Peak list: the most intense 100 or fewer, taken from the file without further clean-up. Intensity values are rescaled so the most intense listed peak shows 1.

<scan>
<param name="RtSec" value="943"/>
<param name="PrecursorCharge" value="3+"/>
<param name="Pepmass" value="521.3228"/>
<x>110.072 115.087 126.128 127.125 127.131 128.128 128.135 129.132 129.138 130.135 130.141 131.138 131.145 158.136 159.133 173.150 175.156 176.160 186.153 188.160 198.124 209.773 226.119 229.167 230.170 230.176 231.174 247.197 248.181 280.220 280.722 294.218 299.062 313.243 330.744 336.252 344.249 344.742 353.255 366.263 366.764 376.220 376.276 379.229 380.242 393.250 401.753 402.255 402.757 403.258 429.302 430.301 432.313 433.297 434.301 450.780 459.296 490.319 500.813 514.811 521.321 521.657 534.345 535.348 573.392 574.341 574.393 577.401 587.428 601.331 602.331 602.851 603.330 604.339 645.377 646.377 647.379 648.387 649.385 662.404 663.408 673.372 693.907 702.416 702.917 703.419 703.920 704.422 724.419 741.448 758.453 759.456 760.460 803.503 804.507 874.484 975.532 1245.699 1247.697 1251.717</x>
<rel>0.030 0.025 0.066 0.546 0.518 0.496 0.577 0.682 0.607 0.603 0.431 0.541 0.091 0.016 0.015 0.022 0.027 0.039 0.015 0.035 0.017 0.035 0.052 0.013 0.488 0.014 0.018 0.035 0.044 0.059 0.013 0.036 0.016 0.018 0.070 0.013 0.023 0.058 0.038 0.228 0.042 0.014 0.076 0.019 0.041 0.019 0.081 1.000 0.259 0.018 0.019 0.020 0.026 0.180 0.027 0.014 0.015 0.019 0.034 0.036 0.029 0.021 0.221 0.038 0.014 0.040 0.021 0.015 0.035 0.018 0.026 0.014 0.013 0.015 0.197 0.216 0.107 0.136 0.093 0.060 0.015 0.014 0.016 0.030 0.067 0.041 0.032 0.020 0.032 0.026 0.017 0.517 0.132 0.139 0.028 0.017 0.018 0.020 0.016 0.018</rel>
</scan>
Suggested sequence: (tmt)-K(tmt)TDPQTGK(tmt)
Certainty: firm, 99%
Calculated monoisotopic mass: 1560.9444 Da | Explained intensity: 80% | Source protein: Glycerol-3-phosphate dehydrogenase, mitochondrial (GPD2, P43304) | Protein's organism: Homo sapiens | Order taken from the database: none
Peak annotations: 376.28 y_1 +K(tmt), 433.30 y_2 +G, 534.35 y_3 +T, 662.40 y_4 +Q, 759.46 y_5 +P, 874.48 y_6 +D, 975.53 y_7 +T, 587.43 b_1 +(tmt)-K(tmt), 294.22 b_1^2+, 344.74 b_2^2+ +T, 803.50 b_3 +D, 402.26 b_3^2+, 450.78 b_4^2+ +P, 514.81 b_5^2+ +Q, 645.38 y_4-17, 741.45 y_5-18, 393.25 b_3-18^2+, 521.32 p^3+, 198.12 internal PQ-28, 226.12 internal PQ, 230.17 cleaved tag, 126.13 reporter ion, 127.13 reporter ion, 127.13 reporter ion, 128.13 reporter ion, 128.14 reporter ion, 129.13 reporter ion, 129.14 reporter ion, 130.14 reporter ion, 130.14 reporter ion, 131.14 reporter ion, 131.15 reporter ion, 231.17 cleaved tag isotope, 402.76 b_3^2+ isotope, 403.26 b_3^2+ 2nd isotope, 434.30 y_2 isotope, 521.66 p^3+ isotope, 535.35 y_3 isotope, 663.41 y_4 isotope, 760.46 y_5 isotope, 804.51 b_3 isotope

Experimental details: The sample derives from Homo sapiens. The sample: run type: fraction series; material: cells; fraction: 6. Peptides were generated by digestion with trypsin. Fragmentation was carried out by HCD, with Q Exactive HF as the instrument.